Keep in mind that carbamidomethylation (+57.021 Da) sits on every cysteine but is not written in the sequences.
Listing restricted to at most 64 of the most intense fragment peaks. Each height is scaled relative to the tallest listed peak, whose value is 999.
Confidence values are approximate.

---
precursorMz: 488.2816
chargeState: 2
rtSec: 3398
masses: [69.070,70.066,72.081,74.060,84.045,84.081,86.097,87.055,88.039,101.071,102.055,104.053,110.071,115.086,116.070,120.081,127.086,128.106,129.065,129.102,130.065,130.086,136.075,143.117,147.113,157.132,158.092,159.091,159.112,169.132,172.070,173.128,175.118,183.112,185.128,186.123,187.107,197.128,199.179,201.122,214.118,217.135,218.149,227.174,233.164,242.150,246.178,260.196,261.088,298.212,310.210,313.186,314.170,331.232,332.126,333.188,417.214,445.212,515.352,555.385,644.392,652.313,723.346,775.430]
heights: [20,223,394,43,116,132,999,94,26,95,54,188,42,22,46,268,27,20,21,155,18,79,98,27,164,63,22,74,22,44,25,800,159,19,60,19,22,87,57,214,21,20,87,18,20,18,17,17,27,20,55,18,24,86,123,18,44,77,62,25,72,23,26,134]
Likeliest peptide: SLMEALLAK [very high, 99%]
Mods: none; Chemical formula: C43H78N10O13S; Theoretical neutral mass: 974.5471 Da; Mass error: +1.6 ppm; Share of listed intensity explained: 63%; Backbone bonds with an ion: 6 of 8; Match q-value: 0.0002; Protein: AB hydrolase-1 domain-containing protein (PTTT1_LOCUS54450, A0A8J9X9G7); Organism: Phaeodactylum tricornutum; Observed mass: 974.549 Da; Order not shown by the fragments: S1-L2, A5-L6
Assigned peaks:
| m/z | ion |
|---|---|
| 84.045 | imm. E-H2O |
| 84.081 | imm. K-NH3 |
| 86.097 | imm. L/I |
| 102.055 | imm. E |
| 104.053 | imm. M |
| 129.102 | y1-H2O |
| 130.086 | y1-NH3 |
| 147.113 | y1 |
| 157.132 | AL-CO internal |
| 173.128 | a2 |
| 183.112 | b2-H2O |
| 185.128 | AL internal |
| 199.179 | LL-CO internal |
| 201.122 | b2 |
| 218.149 | y2 |
| 227.174 | LL internal |
| 261.088 | ME internal |
| 298.212 | ALL internal |
| 314.170 | EAL internal |
| 331.232 | y3 |
| 332.126 | MEA internal |
| 445.212 | LMEA internal |
| 515.352 | y5 |
| 644.392 | y6 |
| 775.430 | y7 |

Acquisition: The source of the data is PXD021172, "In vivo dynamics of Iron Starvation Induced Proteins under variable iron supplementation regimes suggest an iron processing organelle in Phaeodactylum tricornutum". Organism of origin: Phaeodactylum tricornutum. The sample: material: cells. Proteins were cut into peptides with trypsin. The data come from Q Exactive Plus.